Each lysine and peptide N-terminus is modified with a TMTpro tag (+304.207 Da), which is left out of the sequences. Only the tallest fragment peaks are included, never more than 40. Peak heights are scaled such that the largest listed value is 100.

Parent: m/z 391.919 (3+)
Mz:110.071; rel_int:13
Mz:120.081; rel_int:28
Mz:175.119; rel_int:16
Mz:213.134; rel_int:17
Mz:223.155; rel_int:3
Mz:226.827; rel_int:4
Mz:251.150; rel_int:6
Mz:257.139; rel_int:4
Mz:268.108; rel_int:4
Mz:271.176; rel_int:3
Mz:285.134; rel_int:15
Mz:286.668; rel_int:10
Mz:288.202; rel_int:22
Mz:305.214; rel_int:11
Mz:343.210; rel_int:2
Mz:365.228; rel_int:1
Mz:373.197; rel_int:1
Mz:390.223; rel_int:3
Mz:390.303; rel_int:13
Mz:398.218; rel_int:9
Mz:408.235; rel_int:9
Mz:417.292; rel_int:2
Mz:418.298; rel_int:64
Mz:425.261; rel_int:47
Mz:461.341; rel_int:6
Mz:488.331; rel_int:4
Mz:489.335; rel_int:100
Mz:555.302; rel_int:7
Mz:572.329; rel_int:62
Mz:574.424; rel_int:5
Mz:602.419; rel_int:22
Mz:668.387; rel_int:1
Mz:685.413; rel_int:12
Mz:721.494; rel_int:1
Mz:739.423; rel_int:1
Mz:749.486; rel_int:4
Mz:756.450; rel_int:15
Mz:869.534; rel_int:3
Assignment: LAIFHLR, confident
Calculated mass: 1172.7355 Da
Matched intensity: 96%
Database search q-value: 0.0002
Precursor neutral mass: 1172.735 Da
What each peak is: 110.071 is imm(H), 120.081 is imm(F), 175.119 is y1, 213.134 is y3(2+), 223.155 is HL-CO internal, 251.150 is HL internal, 257.139 is FH-CO internal, 271.176 is y2-NH3, 285.134 is FH internal, 286.668 is y4(2+), 288.202 is y2, 305.214 is whole tag, 343.210 is y5(2+), 390.303 is a1, 398.218 is IFH internal, 408.235 is y3-NH3, 418.298 is b1, 425.261 is y3, 461.341 is a2, 489.335 is b2, 555.302 is y4-NH3, 572.329 is y4, 574.424 is a3, 602.419 is b3, 668.387 is y5-NH3, 685.413 is y5, 721.494 is a4, 739.423 is y6-NH3, 749.486 is b4, 756.450 is y6

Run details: Cleavage enzyme: trypsin. Data were collected on Orbitrap Fusion Lumos.